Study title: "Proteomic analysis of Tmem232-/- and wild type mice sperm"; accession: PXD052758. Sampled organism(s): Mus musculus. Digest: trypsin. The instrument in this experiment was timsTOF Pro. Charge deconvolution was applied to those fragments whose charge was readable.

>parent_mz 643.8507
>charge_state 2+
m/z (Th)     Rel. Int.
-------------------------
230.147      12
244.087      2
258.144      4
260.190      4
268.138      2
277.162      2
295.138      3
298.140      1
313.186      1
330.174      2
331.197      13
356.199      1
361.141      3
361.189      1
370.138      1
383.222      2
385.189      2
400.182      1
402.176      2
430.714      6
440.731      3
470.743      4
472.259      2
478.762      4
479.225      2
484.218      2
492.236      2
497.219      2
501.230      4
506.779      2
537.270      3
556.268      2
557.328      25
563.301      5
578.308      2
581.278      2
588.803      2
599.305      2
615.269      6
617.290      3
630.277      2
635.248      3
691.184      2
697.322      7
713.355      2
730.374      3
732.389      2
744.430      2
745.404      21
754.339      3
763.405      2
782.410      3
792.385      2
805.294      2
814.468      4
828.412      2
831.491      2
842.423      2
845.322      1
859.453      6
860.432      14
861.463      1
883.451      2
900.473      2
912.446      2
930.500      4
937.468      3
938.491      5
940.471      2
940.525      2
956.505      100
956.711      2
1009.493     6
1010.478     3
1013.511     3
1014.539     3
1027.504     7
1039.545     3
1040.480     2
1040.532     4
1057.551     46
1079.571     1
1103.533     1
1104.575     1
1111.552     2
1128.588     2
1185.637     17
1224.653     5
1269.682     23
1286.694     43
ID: TKTPNTSPAELK
Confidence: 99%
Modified residues: none
Chemical formula: C55H95N15O20
Precursor mass error: -0.7 ppm
Intensity explained: 62%
Bonds covered: 7 of 11
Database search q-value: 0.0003
Taxon: Mus musculus
Measured neutral mass: 1285.687 Da
Stretches of unproven order: T6-S7, P8-E10, L11-K12
Ion assignments: 230.15: b2, 298.14: int PAE, 313.19: b3-H2O, 331.20: b3, 400.18: int PNTS, 440.73: b9-H2O++, 478.76: y9++, 557.33: y5, 713.36: b7-NH3, 730.37: b7, 745.40: y7, 842.42: y8-NH3, 859.45: y8, 938.49: y9-H2O, 956.51: y9, 1009.49: b10-H2O, 1010.48: b10-NH3, 1027.50: b10, 1039.55: y10-H2O, 1040.53: y10-NH3, 1057.55: y10, 1185.64: y11, 1286.69: precursor